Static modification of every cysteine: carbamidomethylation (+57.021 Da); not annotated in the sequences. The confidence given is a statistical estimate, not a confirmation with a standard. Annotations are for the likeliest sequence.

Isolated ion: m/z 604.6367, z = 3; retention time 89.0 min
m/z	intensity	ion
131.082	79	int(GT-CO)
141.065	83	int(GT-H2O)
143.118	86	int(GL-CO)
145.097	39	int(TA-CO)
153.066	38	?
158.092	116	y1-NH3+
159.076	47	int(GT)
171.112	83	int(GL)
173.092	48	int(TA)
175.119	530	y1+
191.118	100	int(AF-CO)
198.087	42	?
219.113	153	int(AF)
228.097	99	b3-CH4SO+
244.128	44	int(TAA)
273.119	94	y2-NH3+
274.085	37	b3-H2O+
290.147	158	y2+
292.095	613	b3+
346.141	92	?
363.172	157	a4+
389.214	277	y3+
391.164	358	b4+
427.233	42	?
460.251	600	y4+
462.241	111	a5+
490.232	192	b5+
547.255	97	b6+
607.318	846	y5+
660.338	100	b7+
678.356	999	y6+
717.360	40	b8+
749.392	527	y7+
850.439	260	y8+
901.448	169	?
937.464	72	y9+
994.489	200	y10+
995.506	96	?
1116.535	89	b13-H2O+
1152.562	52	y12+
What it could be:
1. SGM[+15.9949]VVGLGTGSTAAFAVDR | 99%
Modifications: oxidation on M3; Formula: C76H126N22O27S; Monoisotopic mass: 1810.8883 Da; Bonds covered: 16 of 18; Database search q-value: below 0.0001; From protein: ribose-5-phosphate isomerase (CHLRE_03g187450v5, A8IRQ1); Residues: 50-68; Protein's organism: Chlamydomonas reinhardtii; Neutral mass: 1810.888 Da

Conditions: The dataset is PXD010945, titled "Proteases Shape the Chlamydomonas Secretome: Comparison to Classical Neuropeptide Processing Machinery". Material from Chlamydomonas reinhardtii was analysed. Conditions of this sample: material: soluble secretome of mating gametes; extract: SDS-PAGE gel slice, tryptic digest. Protein cleavage by trypsin. The peptides were measured on Orbitrap Fusion.